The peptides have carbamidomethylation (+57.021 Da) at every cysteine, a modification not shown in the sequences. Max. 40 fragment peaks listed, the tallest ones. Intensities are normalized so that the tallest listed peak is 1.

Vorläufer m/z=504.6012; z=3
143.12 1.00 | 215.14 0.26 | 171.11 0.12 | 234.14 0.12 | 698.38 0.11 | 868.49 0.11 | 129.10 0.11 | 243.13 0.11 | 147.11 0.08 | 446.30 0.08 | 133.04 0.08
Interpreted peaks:
147.11: y1 +K
234.14: y2 +S
446.30: y4 +VL
698.38: y6 +HD
868.49: y8 +GI
171.11: b2 +AV
129.10: y1-H2O
215.14: y4-NH3++
143.12: a2
243.13: internal LE
133.04: Imm-C(cam)
Hits:
1. AVLECAGIHDVLSK - fairly confident
Modified residues: only the fixed ones; Molecular formula: C65H110N18O21S; Calculated monoisotopic mass: 1510.7814 Da; Mass error: +0.3 ppm; Backbone bonds with an ion: 6 of 13; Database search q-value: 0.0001; Neutral mass: 1510.782 Da; Order taken from the database: A1-V2, L3-A6, G7-I8, H9-D10, V11-L12

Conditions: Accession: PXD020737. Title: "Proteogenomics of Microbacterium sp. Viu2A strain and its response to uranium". The sample originates from Microbacterium sp. Experimental condition: strain: Viu2A. Protease: trypsin. The instrument in this experiment was Q Exactive HF.